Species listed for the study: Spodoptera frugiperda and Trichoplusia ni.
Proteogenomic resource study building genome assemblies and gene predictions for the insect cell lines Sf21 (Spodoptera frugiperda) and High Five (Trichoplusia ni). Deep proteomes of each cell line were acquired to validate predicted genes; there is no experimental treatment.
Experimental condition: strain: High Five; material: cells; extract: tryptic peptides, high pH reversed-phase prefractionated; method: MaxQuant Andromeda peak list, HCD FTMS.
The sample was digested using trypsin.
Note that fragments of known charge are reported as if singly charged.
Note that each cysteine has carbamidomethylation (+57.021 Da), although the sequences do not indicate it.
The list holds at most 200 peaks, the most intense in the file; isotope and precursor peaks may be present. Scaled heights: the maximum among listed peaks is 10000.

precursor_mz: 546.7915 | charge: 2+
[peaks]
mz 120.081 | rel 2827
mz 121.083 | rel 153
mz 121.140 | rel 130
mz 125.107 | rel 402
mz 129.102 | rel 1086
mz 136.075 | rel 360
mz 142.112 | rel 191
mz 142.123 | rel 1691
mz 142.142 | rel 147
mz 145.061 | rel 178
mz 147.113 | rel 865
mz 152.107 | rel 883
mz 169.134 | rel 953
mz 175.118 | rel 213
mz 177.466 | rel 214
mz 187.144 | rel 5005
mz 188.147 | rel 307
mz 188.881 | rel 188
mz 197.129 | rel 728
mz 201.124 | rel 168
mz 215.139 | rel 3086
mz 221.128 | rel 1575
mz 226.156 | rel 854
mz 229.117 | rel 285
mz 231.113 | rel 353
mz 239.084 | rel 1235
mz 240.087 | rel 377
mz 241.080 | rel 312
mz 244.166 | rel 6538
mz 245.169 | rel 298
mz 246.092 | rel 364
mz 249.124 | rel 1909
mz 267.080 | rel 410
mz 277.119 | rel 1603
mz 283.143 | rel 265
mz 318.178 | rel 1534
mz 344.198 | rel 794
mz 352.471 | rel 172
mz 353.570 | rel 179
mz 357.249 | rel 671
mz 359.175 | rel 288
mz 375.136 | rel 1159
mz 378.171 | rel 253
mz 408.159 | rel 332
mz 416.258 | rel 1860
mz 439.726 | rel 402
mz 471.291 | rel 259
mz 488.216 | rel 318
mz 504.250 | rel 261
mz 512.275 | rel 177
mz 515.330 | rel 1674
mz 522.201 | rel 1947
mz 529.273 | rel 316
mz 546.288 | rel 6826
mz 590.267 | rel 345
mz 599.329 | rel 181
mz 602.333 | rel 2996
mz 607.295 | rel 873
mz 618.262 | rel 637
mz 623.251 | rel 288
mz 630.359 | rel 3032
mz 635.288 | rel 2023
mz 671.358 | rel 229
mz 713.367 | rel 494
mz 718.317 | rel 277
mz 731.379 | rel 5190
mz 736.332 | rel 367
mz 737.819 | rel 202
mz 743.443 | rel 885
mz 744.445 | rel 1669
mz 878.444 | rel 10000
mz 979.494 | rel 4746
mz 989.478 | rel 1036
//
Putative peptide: LTFEMNIPK (99%)
Modifications: none
Elemental formula: C50H81N11O14S
Calculated monoisotopic mass: 1091.5685 Da
Intensity explained: 63%
Observed mass: 1091.568 Da
Stretches of unproven order: none
Interpreted peaks: 120.081: immonium F, 121.083: immonium F isotope, 129.102: y1-H2O, 147.113: y1, 187.144: a2, 188.147: a2 isotope, 197.129: b2-H2O, 215.139: b2, 221.128: TF-CO internal, 226.156: y2-H2O, 231.113: TF-H2O internal, 244.166: y2, 245.169: y2 isotope, 246.092: MN internal, 249.124: TF internal, 277.119: FE internal, 344.198: b3-H2O, 357.249: y3, 359.175: MNI internal, 375.136: EMN internal, 408.159: FEM internal, 439.726: y7++, 471.291: y4, 488.216: EMNI internal, 522.201: FEMN internal, 602.333: y5, 713.367: y6-H2O, 718.317: b6-H2O, 731.379: y6, 736.332: b6, 878.444: y7, 979.494: y8